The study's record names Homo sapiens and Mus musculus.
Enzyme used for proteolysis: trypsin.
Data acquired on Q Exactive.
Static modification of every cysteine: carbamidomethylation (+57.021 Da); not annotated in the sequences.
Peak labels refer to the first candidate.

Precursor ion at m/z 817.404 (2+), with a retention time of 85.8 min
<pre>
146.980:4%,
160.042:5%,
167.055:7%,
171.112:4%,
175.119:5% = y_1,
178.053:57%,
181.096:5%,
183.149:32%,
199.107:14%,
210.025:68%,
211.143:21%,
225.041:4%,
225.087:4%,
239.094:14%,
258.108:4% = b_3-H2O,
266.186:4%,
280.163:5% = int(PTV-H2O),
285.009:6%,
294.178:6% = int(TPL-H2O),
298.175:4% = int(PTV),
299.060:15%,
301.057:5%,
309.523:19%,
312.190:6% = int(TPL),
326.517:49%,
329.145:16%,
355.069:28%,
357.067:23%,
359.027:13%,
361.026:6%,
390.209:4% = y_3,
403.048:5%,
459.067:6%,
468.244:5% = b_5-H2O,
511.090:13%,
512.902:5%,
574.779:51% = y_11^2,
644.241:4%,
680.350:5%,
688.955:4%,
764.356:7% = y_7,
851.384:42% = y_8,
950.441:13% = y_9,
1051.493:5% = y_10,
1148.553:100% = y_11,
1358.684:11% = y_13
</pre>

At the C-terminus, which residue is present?
Arginine (R).

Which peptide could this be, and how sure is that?
SSTPLPTVSSSAENTR 0.99